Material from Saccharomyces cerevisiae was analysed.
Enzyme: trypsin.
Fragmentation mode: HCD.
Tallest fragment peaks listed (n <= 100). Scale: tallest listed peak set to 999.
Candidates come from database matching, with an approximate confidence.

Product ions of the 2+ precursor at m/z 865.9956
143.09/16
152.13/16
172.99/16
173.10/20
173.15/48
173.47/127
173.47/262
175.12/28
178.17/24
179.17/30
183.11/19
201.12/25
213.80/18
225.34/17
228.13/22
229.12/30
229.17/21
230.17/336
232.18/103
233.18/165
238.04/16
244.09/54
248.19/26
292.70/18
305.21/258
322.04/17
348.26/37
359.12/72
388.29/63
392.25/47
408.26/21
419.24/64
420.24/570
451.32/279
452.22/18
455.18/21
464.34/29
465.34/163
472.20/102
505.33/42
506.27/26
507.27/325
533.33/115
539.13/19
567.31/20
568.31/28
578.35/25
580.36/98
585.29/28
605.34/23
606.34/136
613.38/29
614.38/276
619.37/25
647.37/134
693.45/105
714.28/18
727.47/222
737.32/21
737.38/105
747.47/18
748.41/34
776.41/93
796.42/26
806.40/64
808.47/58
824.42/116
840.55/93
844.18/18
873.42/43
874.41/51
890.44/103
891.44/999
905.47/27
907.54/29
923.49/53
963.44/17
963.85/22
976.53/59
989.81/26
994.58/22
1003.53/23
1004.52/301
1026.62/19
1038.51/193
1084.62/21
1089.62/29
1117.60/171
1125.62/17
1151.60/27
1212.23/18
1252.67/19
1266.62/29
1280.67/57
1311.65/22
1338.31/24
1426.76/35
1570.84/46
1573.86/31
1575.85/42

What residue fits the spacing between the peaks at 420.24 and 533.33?
The gap comes to 113.09. The residue that fits is leucine or isoleucine (L/I), residue mass 113.08.

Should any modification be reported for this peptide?
Yes. Modification(s): an iTRAQ 8-plex tag on the N-terminus and an iTRAQ 8-plex tag on K9.

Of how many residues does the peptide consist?
Peptide length = 9 residues.

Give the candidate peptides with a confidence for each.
{"(+304.21)-DINEDILYK(+304.21)": "firm, 99%"}

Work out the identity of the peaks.
451.32 → y(1)
614.38 → y(2)
727.47 → y(3)
840.55 → y(4)
1084.62 → y(6)
420.24 → b(1)
533.33 → b(2)
647.37 → b(3)
776.41 → b(4)
891.44 → b(5)
1004.52 → b(6)
1117.60 → b(7)
1280.67 → b(8)
873.42 → b(5)-H2O
874.41 → b(5)-NH3
392.25 → a(1)
505.33 → a(2)
619.37 → a(3)
748.41 → a(4)
976.53 → a(6)
1089.62 → a(7)
1252.67 → a(8)
201.12 → DI-CO internal
228.13 → IN internal
229.12 → DI internal
244.09 → NE internal
359.12 → NED internal
472.20 → INED internal
305.21 → whole tag

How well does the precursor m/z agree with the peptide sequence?
A theoretical m/z of 865.9929 puts the error at +3.2 ppm.

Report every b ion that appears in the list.
b1, b2, b3, b4, b5, b6, b7 and b8.

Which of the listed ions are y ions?
y1, y2, y3, y4 and y6.